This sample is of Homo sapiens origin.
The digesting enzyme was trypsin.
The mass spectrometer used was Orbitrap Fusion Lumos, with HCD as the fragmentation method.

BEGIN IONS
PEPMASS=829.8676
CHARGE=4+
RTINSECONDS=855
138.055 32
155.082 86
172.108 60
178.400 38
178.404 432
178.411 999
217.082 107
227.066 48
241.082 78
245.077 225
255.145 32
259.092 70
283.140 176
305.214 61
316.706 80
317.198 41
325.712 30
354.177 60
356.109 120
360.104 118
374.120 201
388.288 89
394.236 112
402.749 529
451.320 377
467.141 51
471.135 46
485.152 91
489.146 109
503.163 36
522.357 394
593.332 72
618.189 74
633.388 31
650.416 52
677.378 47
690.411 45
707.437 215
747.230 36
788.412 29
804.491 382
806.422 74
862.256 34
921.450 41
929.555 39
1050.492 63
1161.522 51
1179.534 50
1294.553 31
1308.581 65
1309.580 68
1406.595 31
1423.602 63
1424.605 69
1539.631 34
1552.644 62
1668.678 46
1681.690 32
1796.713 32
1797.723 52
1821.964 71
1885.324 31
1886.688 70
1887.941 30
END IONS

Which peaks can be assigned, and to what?
451.320 [y1], 522.357 [y2], 650.416 [y3], 325.712 [y3 2+], 707.437 [y4], 804.491 [y5], 402.749 [y5 2+], 245.077 [b2], 360.104 [b3], 489.146 [b4], 618.189 [b5], 862.256 [b7], 1796.713 [b12], 633.388 [y3-NH3], 317.198 [y3-NH3 2+], 690.411 [y4-NH3], 394.236 [y5-NH3 2+], 227.066 [b2-H2O], 471.135 [b4-H2O], 217.082 [a2], 155.082 [internal PG], 241.082 [internal EE-H2O], 259.092 [internal EE], 283.140 [internal PGQ], 354.177 [internal PGQA], 356.109 [internal EDE-H2O], 374.120 [internal EDE], 503.163 [internal EDEE], 677.378 [internal EDK(tmtpro)], 806.422 [internal EEDK(tmtpro)], 305.214 [cleaved tag], 1797.723 [b12 iso1]

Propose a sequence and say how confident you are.
DEDEEDEEDK(tmtpro)EEDEEEDVPGQAK(tmtpro)
Certainty: almost certain

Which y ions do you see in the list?
y1, y2, y3, y4 and y5.

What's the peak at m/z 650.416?
m/z 650.416 represents y3, namely the last 3 residues (QAK), charge 1+.